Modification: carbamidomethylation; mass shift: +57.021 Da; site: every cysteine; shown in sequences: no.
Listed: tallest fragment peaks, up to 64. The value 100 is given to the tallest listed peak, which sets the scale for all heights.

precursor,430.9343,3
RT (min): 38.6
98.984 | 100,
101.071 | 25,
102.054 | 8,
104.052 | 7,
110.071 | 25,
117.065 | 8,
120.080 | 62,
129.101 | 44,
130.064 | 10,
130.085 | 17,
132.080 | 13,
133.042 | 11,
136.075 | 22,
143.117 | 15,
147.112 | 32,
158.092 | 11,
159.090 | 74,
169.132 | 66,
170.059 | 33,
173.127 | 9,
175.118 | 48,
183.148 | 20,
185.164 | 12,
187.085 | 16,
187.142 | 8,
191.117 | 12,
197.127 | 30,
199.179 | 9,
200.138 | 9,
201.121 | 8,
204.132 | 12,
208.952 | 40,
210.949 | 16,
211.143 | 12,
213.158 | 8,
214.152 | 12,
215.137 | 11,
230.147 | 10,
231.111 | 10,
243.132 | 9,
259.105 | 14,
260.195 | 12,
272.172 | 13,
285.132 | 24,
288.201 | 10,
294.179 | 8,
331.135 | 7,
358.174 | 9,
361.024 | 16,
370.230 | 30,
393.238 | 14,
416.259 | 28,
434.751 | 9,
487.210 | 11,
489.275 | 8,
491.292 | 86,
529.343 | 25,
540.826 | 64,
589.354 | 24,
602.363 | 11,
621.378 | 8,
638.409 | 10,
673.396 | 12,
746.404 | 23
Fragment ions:
- y1+ +R, 175.118
- y2+ +P, 272.172
- y5+ +PIR, 638.409
- y6++ +T, 370.230
- y7++ +E, 434.751
- y8++ +L, 491.292
- y9++ +V, 540.826
- y10++ +P, 589.354
- y10+++, 393.238
- b2+ +IP, 211.143
- y1-NH3+, 158.092
- y5-NH3+, 621.378
- a2+, 183.148
- immonium E, 102.054
Suggested sequence: IPVLETPIRPR - 99%
Modifications: none | Formula: C59H103N17O15 | Source protein: Dipeptidylpeptidase IV N-terminal domain-containing protein (PTTT1_LOCUS32885, A0A8J9X595) | Protein's organism: Phaeodactylum tricornutum | Order not shown by the fragments: P7-R9

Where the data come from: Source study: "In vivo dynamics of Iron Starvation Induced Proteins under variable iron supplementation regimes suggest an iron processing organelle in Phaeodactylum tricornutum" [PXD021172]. The sample was prepared from Phaeodactylum tricornutum. Experimental condition: material: cells. Cleaved with trypsin. For these measurements the instrument was Q Exactive Plus.